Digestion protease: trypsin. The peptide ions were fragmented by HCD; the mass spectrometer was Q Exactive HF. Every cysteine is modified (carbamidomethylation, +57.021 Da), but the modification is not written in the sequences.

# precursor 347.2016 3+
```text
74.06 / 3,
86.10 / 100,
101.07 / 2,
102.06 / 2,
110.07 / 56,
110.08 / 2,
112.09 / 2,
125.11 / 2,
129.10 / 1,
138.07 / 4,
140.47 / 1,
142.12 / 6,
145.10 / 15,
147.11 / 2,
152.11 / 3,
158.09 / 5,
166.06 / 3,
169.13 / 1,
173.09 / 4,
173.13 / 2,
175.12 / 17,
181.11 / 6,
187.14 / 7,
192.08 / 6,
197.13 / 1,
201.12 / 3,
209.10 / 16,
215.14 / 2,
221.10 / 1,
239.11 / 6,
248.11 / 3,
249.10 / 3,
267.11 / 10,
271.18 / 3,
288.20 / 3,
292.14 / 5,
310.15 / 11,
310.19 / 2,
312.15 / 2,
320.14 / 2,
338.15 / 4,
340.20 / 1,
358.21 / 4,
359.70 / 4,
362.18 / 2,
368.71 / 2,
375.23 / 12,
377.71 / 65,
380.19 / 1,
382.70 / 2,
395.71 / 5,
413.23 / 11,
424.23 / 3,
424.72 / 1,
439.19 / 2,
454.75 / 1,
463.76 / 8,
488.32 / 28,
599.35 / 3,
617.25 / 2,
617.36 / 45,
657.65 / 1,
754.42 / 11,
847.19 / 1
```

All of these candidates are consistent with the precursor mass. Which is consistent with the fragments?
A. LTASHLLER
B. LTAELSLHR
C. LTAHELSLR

C
Matched b and y ions per candidate: 6 for A, 6 for B and 10 for C.

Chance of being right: 99%
Annotation: 175.12: y1 | 288.20: y2 | 375.23: y3 | 488.32: y4 | 617.36: y5 | 754.42: y6 | 377.71: y6^2+ | 413.23: y7^2+ | 463.76: y8^2+ | 215.14: b2 | 158.09: y1-NH3 | 271.18: y2-NH3 | 358.21: y3-NH3 | 599.35: y5-H2O | 368.71: y6-H2O^2+ | 454.75: y8-H2O^2+ | 197.13: b2-H2O | 187.14: a2 | 145.10: internal TA-CO | 173.09: internal TA | 173.13: internal LS-CO | 181.11: internal AH-CO | 201.12: internal LS | 209.10: internal AH | 239.11: internal HE-CO | 249.10: internal HE-H2O | 267.11: internal HE | 292.14: internal TAH-H2O | 310.15: internal TAH | 320.14: internal AHE-H2O | 338.15: internal AHE | 362.18: internal HEL-H2O | 380.19: internal HEL | 439.19: internal TAHE | 74.06: immonium T | 86.10: immonium L/I | 102.06: immonium E | 110.07: immonium H | 112.09: immonium R-NH3